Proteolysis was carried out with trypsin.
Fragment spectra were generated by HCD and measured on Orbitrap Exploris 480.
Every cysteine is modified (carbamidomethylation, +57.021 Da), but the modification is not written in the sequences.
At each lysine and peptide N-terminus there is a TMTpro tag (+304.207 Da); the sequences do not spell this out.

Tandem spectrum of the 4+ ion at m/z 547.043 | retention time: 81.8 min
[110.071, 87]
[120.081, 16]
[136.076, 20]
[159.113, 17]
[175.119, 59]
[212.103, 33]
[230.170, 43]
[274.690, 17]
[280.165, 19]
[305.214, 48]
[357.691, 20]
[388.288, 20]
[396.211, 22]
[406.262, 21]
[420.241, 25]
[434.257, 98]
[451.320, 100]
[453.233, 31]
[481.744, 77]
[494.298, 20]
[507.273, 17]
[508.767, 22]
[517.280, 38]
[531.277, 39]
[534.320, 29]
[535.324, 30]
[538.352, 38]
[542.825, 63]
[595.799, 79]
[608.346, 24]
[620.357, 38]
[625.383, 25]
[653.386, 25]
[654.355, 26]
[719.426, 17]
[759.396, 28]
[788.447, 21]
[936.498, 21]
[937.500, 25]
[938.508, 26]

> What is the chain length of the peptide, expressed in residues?
Residue count: 13.

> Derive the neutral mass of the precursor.
Result 2184.143 Da; calc: (m/z − 1.00728) × 4.

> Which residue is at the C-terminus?
Lysine, i.e. K.

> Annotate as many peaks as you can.
* 110.071 = immonium H
* 136.076 = immonium Y
* 305.214 = whole tag
* 396.211 = b3^2
* 451.320 = y1
* 453.233 = b4^2
* 481.744 = b5^2
* 531.277 = b6^2
* 538.352 = y2
* 595.799 = b7^2
* 625.383 = y3
* 654.355 = b2

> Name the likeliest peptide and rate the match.
#1 WYHNGVELQESSK [secure, 99%]